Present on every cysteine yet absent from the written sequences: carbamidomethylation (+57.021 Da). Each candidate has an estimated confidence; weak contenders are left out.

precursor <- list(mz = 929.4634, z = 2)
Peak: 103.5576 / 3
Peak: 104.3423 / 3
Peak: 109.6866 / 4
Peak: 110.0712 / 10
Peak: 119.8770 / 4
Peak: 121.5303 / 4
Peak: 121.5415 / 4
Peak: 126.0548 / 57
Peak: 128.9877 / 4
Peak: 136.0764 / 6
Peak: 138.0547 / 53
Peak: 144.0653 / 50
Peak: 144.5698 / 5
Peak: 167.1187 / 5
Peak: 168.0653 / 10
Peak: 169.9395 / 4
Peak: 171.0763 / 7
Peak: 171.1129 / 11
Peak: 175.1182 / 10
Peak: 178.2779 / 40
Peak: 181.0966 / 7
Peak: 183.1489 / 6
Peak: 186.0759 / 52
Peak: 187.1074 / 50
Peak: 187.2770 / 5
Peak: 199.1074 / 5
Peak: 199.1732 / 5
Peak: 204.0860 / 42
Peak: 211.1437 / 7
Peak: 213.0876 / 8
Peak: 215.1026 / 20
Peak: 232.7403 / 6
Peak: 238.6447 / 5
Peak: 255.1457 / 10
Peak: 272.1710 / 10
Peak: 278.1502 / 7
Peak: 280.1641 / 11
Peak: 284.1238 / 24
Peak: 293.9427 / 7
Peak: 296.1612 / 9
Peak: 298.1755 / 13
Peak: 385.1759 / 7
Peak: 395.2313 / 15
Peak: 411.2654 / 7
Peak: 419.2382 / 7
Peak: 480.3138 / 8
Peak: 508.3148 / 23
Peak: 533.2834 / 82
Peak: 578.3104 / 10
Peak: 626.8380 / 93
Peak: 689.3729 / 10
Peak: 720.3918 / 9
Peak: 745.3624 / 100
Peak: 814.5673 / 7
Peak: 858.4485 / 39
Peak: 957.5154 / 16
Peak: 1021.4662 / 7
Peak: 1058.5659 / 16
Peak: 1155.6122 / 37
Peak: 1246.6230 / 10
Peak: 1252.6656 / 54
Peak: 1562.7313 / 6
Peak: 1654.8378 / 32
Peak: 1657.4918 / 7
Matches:
- DVSTPPTVLPDNFPR, carrying O-linked sugar of composition HexNAc1 (+203.079 Da) at an undetermined site | 0.90
Measured neutral mass: 1856.912 Da
Fragment annotation:
Peak: 103.5576 / 3 (?)
Peak: 104.3423 / 3 (?)
Peak: 109.6866 / 4 (?)
Peak: 110.0712 / 10 (?)
Peak: 119.8770 / 4 (?)
Peak: 121.5303 / 4 (?)
Peak: 121.5415 / 4 (?)
Peak: 126.0548 / 57 (?)
Peak: 128.9877 / 4 (?)
Peak: 136.0764 / 6 (?)
Peak: 138.0547 / 53 (oxonium HexNAc fragment)
Peak: 144.0653 / 50 (oxonium HexNAc fragment)
Peak: 144.5698 / 5 (?)
Peak: 167.1187 / 5 (?)
Peak: 168.0653 / 10 (oxonium HexNAc-2H2O)
Peak: 169.9395 / 4 (?)
Peak: 171.0763 / 7 (?)
Peak: 171.1129 / 11 (internal-TP-CO)
Peak: 175.1182 / 10 (y1)
Peak: 178.2779 / 40 (?)
Peak: 181.0966 / 7 (internal-TP-H2O)
Peak: 183.1489 / 6 (internal-LP-CO)
Peak: 186.0759 / 52 (oxonium HexNAc-H2O)
Peak: 187.1074 / 50 (a2)
Peak: 187.2770 / 5 (?)
Peak: 199.1074 / 5 (internal-TP)
Peak: 199.1732 / 5 (?)
Peak: 204.0860 / 42 (oxonium HexNAc)
Peak: 211.1437 / 7 (internal-LP)
Peak: 213.0876 / 8 (internal-PD)
Peak: 215.1026 / 20 (b2)
Peak: 232.7403 / 6 (?)
Peak: 238.6447 / 5 (?)
Peak: 255.1457 / 10 (y2-NH3)
Peak: 272.1710 / 10 (y2)
Peak: 278.1502 / 7 (internal-TPP-H2O)
Peak: 280.1641 / 11 (internal-PTV-H2O)
Peak: 284.1238 / 24 (b3-H2O)
Peak: 293.9427 / 7 (?)
Peak: 296.1612 / 9 (internal-TPP)
Peak: 298.1755 / 13 (internal-PTV)
Peak: 385.1759 / 7 (b4-H2O)
Peak: 395.2313 / 15 (internal-PPTV)
Peak: 411.2654 / 7 (?)
Peak: 419.2382 / 7 (y3)
Peak: 480.3138 / 8 (?)
Peak: 508.3148 / 23 (internal-PPTVL)
Peak: 533.2834 / 82 (y4)
Peak: 578.3104 / 10 (y10++)
Peak: 626.8380 / 93 (y11++)
Peak: 689.3729 / 10 (?)
Peak: 720.3918 / 9 (?)
Peak: 745.3624 / 100 (y6)
Peak: 814.5673 / 7 (?)
Peak: 858.4485 / 39 (y7)
Peak: 957.5154 / 16 (y8)
Peak: 1021.4662 / 7 (?)
Peak: 1058.5659 / 16 (y9)
Peak: 1155.6122 / 37 (y10)
Peak: 1246.6230 / 10 (?)
Peak: 1252.6656 / 54 (y11)
Peak: 1562.7313 / 6 (?)
Peak: 1654.8378 / 32 (Y0)
Peak: 1657.4918 / 7 (?)

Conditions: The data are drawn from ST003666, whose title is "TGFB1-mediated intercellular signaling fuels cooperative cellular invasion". The sample derives from Homo sapiens. Protease for the digest: trypsin. Fragmentation: HCD; instrument: Thermo Orbitrap Fusion Lumos Tribrid.